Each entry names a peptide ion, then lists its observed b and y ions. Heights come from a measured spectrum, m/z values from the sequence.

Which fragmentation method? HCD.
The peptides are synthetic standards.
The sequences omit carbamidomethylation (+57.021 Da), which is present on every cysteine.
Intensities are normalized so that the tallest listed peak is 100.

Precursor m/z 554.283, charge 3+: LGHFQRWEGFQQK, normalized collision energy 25
m/z: 147.113 Int.: 16.0 "y1"
m/z: 171.113 Int.: 4.6 "b2"
m/z: 275.171 Int.: 4.8 "y2"
m/z: 308.172 Int.: 31.1 "b3"
m/z: 370.204 Int.: 5.9 "b6²⁺"
m/z: 455.240 Int.: 5.2 "b4"
m/z: 463.243 Int.: 2.9 "b7²⁺"
m/z: 527.765 Int.: 18.3 "b8²⁺"
m/z: 539.775 Int.: 11.0 "y8²⁺"
m/z: 550.298 Int.: 2.4 "y4"
m/z: 556.275 Int.: 8.1 "b9²⁺"
m/z: 583.299 Int.: 2.8 "b5"
m/z: 603.804 Int.: 34.1 "y9²⁺"
m/z: 607.320 Int.: 13.4 "y5"
m/z: 629.809 Int.: 13.4 "b10²⁺"
m/z: 677.339 Int.: 100.0 "y10²⁺"
m/z: 693.839 Int.: 24.3 "b11²⁺"
m/z: 736.362 Int.: 5.7 "y6"
m/z: 745.868 Int.: 19.5 "y11²⁺"
m/z: 757.868 Int.: 14.4 "b12²⁺"
m/z: 774.379 Int.: 33.1 "y12²⁺"
m/z: 922.442 Int.: 5.5 "y7"
m/z: 1054.522 Int.: 2.2 "b8"

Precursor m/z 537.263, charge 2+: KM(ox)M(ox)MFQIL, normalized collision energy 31
m/z: 132.102 Int.: 45.1 "y1"
m/z: 245.186 Int.: 35.9 "y2"
m/z: 276.138 Int.: 12.0 "b2"
m/z: 277.610 Int.: 14.7 "b4²⁺"
m/z: 351.145 Int.: 9.2 "b5²⁺"
m/z: 415.174 Int.: 25.5 "b6²⁺"
m/z: 423.173 Int.: 6.8 "b3"
m/z: 471.716 Int.: 1.7 "b7²⁺"
m/z: 554.214 Int.: 44.7 "b4"
m/z: 701.282 Int.: 41.0 "b5"
m/z: 829.341 Int.: 100.0 "b6"
m/z: 942.425 Int.: 26.9 "b7"

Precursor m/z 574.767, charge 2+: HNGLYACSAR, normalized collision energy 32
m/z: 175.119 Int.: 8.9 "y1"
m/z: 252.109 Int.: 47.9 "b2"
m/z: 309.131 Int.: 6.8 "b3"
m/z: 333.188 Int.: 2.4 "y3"
m/z: 422.215 Int.: 6.8 "b4"
m/z: 493.219 Int.: 6.1 "y4"
m/z: 564.256 Int.: 17.0 "y5"
m/z: 585.278 Int.: 4.0 "b5"
m/z: 656.315 Int.: 3.6 "b6"
m/z: 727.319 Int.: 33.4 "y6"
m/z: 816.346 Int.: 2.9 "b7"
m/z: 840.403 Int.: 12.1 "y7"
m/z: 897.425 Int.: 85.4 "y8"
m/z: 1011.468 Int.: 100.0 "y9"

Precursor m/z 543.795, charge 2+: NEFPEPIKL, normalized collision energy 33
m/z: 132.102 Int.: 4.2 "y1"
m/z: 244.093 Int.: 95.8 "b2"
m/z: 260.197 Int.: 48.7 "y2"
m/z: 300.192 Int.: 4.9 "y5²⁺"
m/z: 348.718 Int.: 24.8 "y6²⁺"
m/z: 373.281 Int.: 3.6 "y3"
m/z: 391.161 Int.: 46.9 "b3"
m/z: 422.252 Int.: 6.1 "y7²⁺"
m/z: 470.334 Int.: 87.7 "y4"
m/z: 488.214 Int.: 1.0 "b4"
m/z: 599.376 Int.: 8.5 "y5"
m/z: 617.257 Int.: 1.4 "b5"
m/z: 696.429 Int.: 100.0 "y6"
m/z: 843.497 Int.: 61.0 "y7"
m/z: 972.540 Int.: 2.6 "y8"

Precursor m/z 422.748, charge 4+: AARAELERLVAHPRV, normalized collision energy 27
m/z: 118.086 Int.: 0.6 "y1"
m/z: 143.081 Int.: 0.6 "b2"
m/z: 185.614 Int.: 0.1 "b4²⁺"
m/z: 186.124 Int.: 10.8 "y3²⁺"
m/z: 250.135 Int.: 0.8 "b5²⁺"
m/z: 254.653 Int.: 5.2 "y4²⁺"
m/z: 274.187 Int.: 1.7 "y2"
m/z: 290.172 Int.: 1.0 "y5²⁺"
m/z: 299.183 Int.: 0.8 "b3"
m/z: 299.835 Int.: 0.6 "b8³⁺"
m/z: 306.677 Int.: 0.4 "b6²⁺"
m/z: 316.535 Int.: 1.9 "y8³⁺"
m/z: 337.530 Int.: 1.0 "b9³⁺"
m/z: 370.220 Int.: 0.4 "b4"
m/z: 370.552 Int.: 0.2 "b10³⁺"
m/z: 371.240 Int.: 86.3 "y3"
m/z: 394.231 Int.: 0.3 "b11³⁺"
m/z: 396.248 Int.: 1.1 "y7²⁺"
m/z: 397.244 Int.: 7.7 "y10³⁺"
m/z: 439.918 Int.: 18.3 "b12³⁺"
m/z: 440.258 Int.: 11.6 "y11³⁺"
m/z: 449.249 Int.: 3.7 "b8²⁺"
m/z: 463.937 Int.: 1.5 "y12³⁺"
m/z: 472.269 Int.: 0.3 "b13³⁺"
m/z: 474.299 Int.: 0.5 "y8²⁺"
m/z: 499.262 Int.: 5.5 "b5"
m/z: 505.791 Int.: 6.0 "b9²⁺"
m/z: 508.299 Int.: 4.3 "y4"
m/z: 515.971 Int.: 1.4 "y13³⁺"
m/z: 524.302 Int.: 0.4 "b14³⁺"
m/z: 538.820 Int.: 1.6 "y9²⁺"
m/z: 539.650 Int.: 5.9 "y14³⁺"
m/z: 555.325 Int.: 14.5 "b10²⁺"
m/z: 579.336 Int.: 2.2 "y5"
m/z: 590.844 Int.: 100.0 "b11²⁺"
m/z: 595.362 Int.: 1.7 "y10²⁺"
m/z: 612.346 Int.: 0.6 "b6"
m/z: 659.373 Int.: 6.6 "b12²⁺"
m/z: 659.883 Int.: 3.4 "y11²⁺"
m/z: 695.402 Int.: 0.5 "y12²⁺"
m/z: 741.389 Int.: 1.1 "b7"

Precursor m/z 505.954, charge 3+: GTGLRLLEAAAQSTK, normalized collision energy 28
m/z: 147.113 Int.: 4.5 "y1"
m/z: 159.076 Int.: 13.6 "b2"
m/z: 248.160 Int.: 2.5 "y2"
m/z: 267.648 Int.: 2.5 "y5²⁺"
m/z: 299.687 Int.: 1.9 "b6²⁺"
m/z: 303.166 Int.: 4.4 "y6²⁺"
m/z: 329.182 Int.: 0.4 "b4"
m/z: 335.193 Int.: 9.4 "y3"
m/z: 338.685 Int.: 4.7 "y7²⁺"
m/z: 356.229 Int.: 2.8 "b7²⁺"
m/z: 420.751 Int.: 3.9 "b8²⁺"
m/z: 456.269 Int.: 5.4 "b9²⁺"
m/z: 459.748 Int.: 0.4 "y9²⁺"
m/z: 463.251 Int.: 11.3 "y4"
m/z: 485.283 Int.: 7.6 "b5"
m/z: 491.788 Int.: 1.9 "b10²⁺"
m/z: 516.290 Int.: 0.8 "y10²⁺"
m/z: 534.288 Int.: 34.0 "y5"
m/z: 594.341 Int.: 7.0 "y11²⁺"
m/z: 598.367 Int.: 7.8 "b6"
m/z: 605.325 Int.: 30.7 "y6"
m/z: 650.883 Int.: 6.7 "y12²⁺"
m/z: 676.362 Int.: 30.6 "y7"
m/z: 679.394 Int.: 100.0 "y13²⁺"
m/z: 685.375 Int.: 0.7 "b14²⁺"
m/z: 711.451 Int.: 10.3 "b7"
m/z: 729.917 Int.: 0.5 "y14²⁺"
m/z: 805.405 Int.: 16.0 "y8"
m/z: 840.494 Int.: 13.8 "b8"
m/z: 911.531 Int.: 8.1 "b9"
m/z: 918.489 Int.: 1.0 "y9"
m/z: 982.568 Int.: 2.0 "b10"

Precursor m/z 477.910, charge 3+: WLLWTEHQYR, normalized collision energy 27
m/z: 175.119 Int.: 4.6 "y1"
m/z: 300.171 Int.: 27.0 "b2"
m/z: 302.154 Int.: 8.0 "y4²⁺"
m/z: 338.182 Int.: 6.5 "y2"
m/z: 366.675 Int.: 3.0 "y5²⁺"
m/z: 413.255 Int.: 2.9 "b3"
m/z: 417.199 Int.: 19.0 "y6²⁺"
m/z: 466.241 Int.: 14.3 "y3"
m/z: 510.238 Int.: 56.7 "y7²⁺"
m/z: 566.780 Int.: 100.0 "y8²⁺"
m/z: 603.300 Int.: 20.0 "y4"
m/z: 623.322 Int.: 51.6 "y9²⁺"
m/z: 629.306 Int.: 3.2 "b9²⁺"
m/z: 732.342 Int.: 14.3 "y5"
m/z: 833.390 Int.: 38.2 "y6"
m/z: 1019.469 Int.: 12.4 "y7"

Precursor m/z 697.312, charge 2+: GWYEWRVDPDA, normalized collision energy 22
m/z: 244.108 Int.: 62.8 "b2"
m/z: 302.135 Int.: 100.0 "y3"
m/z: 407.171 Int.: 11.9 "b3"
m/z: 417.162 Int.: 12.5 "y4"
m/z: 536.214 Int.: 10.6 "b4"
m/z: 575.762 Int.: 24.5 "y9²⁺"
m/z: 858.410 Int.: 38.1 "y7"
m/z: 977.463 Int.: 14.9 "b7"
m/z: 987.453 Int.: 39.8 "y8"
m/z: 1092.490 Int.: 73.4 "b8"
m/z: 1150.516 Int.: 46.9 "y9"

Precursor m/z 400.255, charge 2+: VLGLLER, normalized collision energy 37
m/z: 175.119 Int.: 48.2 "y1"
m/z: 213.160 Int.: 10.4 "b2"
m/z: 265.668 Int.: 0.1 "y4²⁺"
m/z: 270.181 Int.: 4.4 "b3"
m/z: 294.179 Int.: 0.2 "y5²⁺"
m/z: 304.162 Int.: 6.8 "y2"
m/z: 417.246 Int.: 13.1 "y3"
m/z: 530.330 Int.: 7.1 "y4"
m/z: 587.351 Int.: 100.0 "y5"
m/z: 700.435 Int.: 25.0 "y6"

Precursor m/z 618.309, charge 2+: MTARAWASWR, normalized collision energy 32
m/z: 175.119 Int.: 100.0 "y1"
m/z: 233.095 Int.: 18.2 "b2"
m/z: 359.179 Int.: 4.1 "b6²⁺"
m/z: 361.198 Int.: 9.6 "y2"
m/z: 448.230 Int.: 12.7 "y3"
m/z: 460.234 Int.: 23.4 "b4"
m/z: 466.746 Int.: 4.0 "y7²⁺"
m/z: 502.265 Int.: 12.9 "y8²⁺"
m/z: 531.271 Int.: 5.7 "b5"
m/z: 552.789 Int.: 5.0 "y9²⁺"
m/z: 705.347 Int.: 38.5 "y5"
m/z: 717.350 Int.: 17.8 "b6"
m/z: 776.384 Int.: 59.7 "y6"
m/z: 788.387 Int.: 27.6 "b7"
m/z: 875.419 Int.: 44.7 "b8"
m/z: 1061.499 Int.: 28.5 "b9"

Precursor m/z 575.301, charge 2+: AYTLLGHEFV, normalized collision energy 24
m/z: 118.086 Int.: 17.5 "y1"
m/z: 235.108 Int.: 51.0 "b2"
m/z: 265.155 Int.: 8.3 "y2"
m/z: 336.155 Int.: 33.6 "b3"
m/z: 394.197 Int.: 3.5 "y3"
m/z: 407.727 Int.: 3.0 "y7²⁺"
m/z: 449.239 Int.: 25.0 "b4"
m/z: 458.250 Int.: 9.7 "y8²⁺"
m/z: 516.761 Int.: 1.9 "b9²⁺"
m/z: 531.256 Int.: 8.2 "y4"
m/z: 539.782 Int.: 5.1 "y9²⁺"
m/z: 562.324 Int.: 8.3 "b5"
m/z: 588.278 Int.: 54.9 "y5"
m/z: 701.362 Int.: 63.6 "y6"
m/z: 756.404 Int.: 3.2 "b7"
m/z: 814.446 Int.: 41.1 "y7"
m/z: 885.446 Int.: 19.5 "b8"
m/z: 915.493 Int.: 100.0 "y8"
m/z: 1032.515 Int.: 36.5 "b9"
m/z: 1078.557 Int.: 2.7 "y9"

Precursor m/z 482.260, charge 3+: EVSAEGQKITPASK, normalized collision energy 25
m/z: 147.113 Int.: 2.9 "y1"
m/z: 201.621 Int.: 2.5 "y4²⁺"
m/z: 229.118 Int.: 3.4 "b2"
m/z: 234.145 Int.: 2.1 "y2"
m/z: 252.145 Int.: 1.2 "y5²⁺"
m/z: 372.734 Int.: 1.2 "y7²⁺"
m/z: 402.235 Int.: 13.2 "y4"
m/z: 415.206 Int.: 0.9 "b8²⁺"
m/z: 465.274 Int.: 21.2 "y9²⁺"
m/z: 503.282 Int.: 7.9 "y5"
m/z: 529.796 Int.: 26.1 "y10²⁺"
m/z: 565.314 Int.: 23.0 "y11²⁺"
m/z: 608.830 Int.: 100.0 "y12²⁺"
m/z: 616.366 Int.: 3.2 "y6"
m/z: 658.364 Int.: 2.7 "y13²⁺"
m/z: 744.461 Int.: 1.5 "y7"

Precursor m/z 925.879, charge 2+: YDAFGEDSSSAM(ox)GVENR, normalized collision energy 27
m/z: 175.119 Int.: 9.1 "y1"
m/z: 279.098 Int.: 58.4 "b2"
m/z: 289.162 Int.: 24.4 "y2"
m/z: 350.135 Int.: 100.0 "b3"
m/z: 418.204 Int.: 52.5 "y3"
m/z: 497.203 Int.: 14.1 "b4"
m/z: 517.273 Int.: 6.4 "y4"
m/z: 527.235 Int.: 1.2 "y10²⁺"
m/z: 554.225 Int.: 6.4 "b5"
m/z: 574.294 Int.: 47.4 "y5"
m/z: 584.749 Int.: 1.3 "y11²⁺"
m/z: 649.270 Int.: 2.8 "y12²⁺"
m/z: 677.781 Int.: 6.9 "y13²⁺"
m/z: 683.267 Int.: 10.3 "b6"
m/z: 721.330 Int.: 29.7 "y6"
m/z: 751.315 Int.: 37.1 "y14²⁺"
m/z: 786.833 Int.: 18.9 "y15²⁺"
m/z: 792.367 Int.: 27.4 "y7"
m/z: 798.294 Int.: 11.8 "b7"
m/z: 844.347 Int.: 1.8 "y16²⁺"
m/z: 879.399 Int.: 42.2 "y8"
m/z: 885.326 Int.: 7.5 "b8"
m/z: 966.431 Int.: 40.8 "y9"
m/z: 972.358 Int.: 3.1 "b9"
m/z: 1053.463 Int.: 46.3 "y10"
m/z: 1059.390 Int.: 1.7 "b10"
m/z: 1130.427 Int.: 3.1 "b11"
m/z: 1168.490 Int.: 65.2 "y11"
m/z: 1277.463 Int.: 3.9 "b12"
m/z: 1297.532 Int.: 26.3 "y12"
m/z: 1334.484 Int.: 0.8 "b13"
m/z: 1354.554 Int.: 91.3 "y13"
m/z: 1433.553 Int.: 3.9 "b14"
m/z: 1501.622 Int.: 15.5 "y14"
m/z: 1562.595 Int.: 1.6 "b15"
m/z: 1572.659 Int.: 3.5 "y15"

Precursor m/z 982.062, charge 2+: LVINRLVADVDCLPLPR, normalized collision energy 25
m/z: 213.160 Int.: 4.5 "b2"
m/z: 272.172 Int.: 6.1 "y2"
m/z: 482.309 Int.: 9.1 "y4"
m/z: 596.388 Int.: 6.5 "b5"
m/z: 755.423 Int.: 100.0 "y6"
m/z: 808.540 Int.: 6.3 "b7"
m/z: 879.577 Int.: 6.1 "b8"
m/z: 969.519 Int.: 62.2 "y8"
m/z: 994.604 Int.: 78.6 "b9"
m/z: 1084.546 Int.: 9.3 "y9"
m/z: 1093.673 Int.: 4.6 "b10"
m/z: 1155.583 Int.: 8.8 "y10"
m/z: 1208.700 Int.: 68.6 "b11"
m/z: 1254.651 Int.: 4.5 "y11"
m/z: 1367.735 Int.: 9.5 "y12"
m/z: 1368.730 Int.: 7.9 "b12"
m/z: 1481.814 Int.: 4.9 "b13"
m/z: 1691.951 Int.: 7.6 "b15"